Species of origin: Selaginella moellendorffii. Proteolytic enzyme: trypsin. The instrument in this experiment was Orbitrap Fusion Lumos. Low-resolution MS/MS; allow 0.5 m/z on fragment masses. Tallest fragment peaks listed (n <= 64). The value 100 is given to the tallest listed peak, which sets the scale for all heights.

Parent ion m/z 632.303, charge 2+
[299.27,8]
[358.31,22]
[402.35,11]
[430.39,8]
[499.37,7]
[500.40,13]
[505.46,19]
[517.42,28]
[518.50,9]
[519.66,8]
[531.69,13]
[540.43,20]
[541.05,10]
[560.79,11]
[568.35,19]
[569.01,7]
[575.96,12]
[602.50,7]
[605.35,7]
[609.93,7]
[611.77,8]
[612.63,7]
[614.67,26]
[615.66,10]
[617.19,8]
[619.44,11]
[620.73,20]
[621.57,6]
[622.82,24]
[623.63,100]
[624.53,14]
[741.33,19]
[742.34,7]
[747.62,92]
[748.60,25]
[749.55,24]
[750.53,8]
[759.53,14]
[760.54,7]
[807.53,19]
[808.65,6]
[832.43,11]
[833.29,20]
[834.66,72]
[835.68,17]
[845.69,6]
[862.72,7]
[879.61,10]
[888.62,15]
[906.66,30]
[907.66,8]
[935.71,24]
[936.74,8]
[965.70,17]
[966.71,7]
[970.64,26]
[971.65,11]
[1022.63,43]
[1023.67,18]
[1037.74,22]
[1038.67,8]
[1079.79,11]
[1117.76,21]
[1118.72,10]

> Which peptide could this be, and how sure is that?
GAISWDEFPNK
How sure: almost certain

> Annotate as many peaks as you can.
623.63 [prec-H2O++], 1022.63 [y_8], 906.66 [b_8], 935.71 [y_7], 358.31 [y_3], 1117.76 [b_10], 505.46 [y_4], 1023.67 [y_8 13C], 888.62 [b_8-H2O], 759.53 [b_7], 1118.72 [b_10 13C], 907.66 [b_8 13C], 936.74 [y_7 13C], 602.50 [a_6], 760.54 [b_7 13C]

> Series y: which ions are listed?
y3, y4, y7 and y8.

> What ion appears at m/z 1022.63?
The ion y_8 gives the peak at m/z 1022.63; it corresponds to the last 8 residues (SWDEFPNK), charge 1+.

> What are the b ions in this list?
b7, b8 and b10.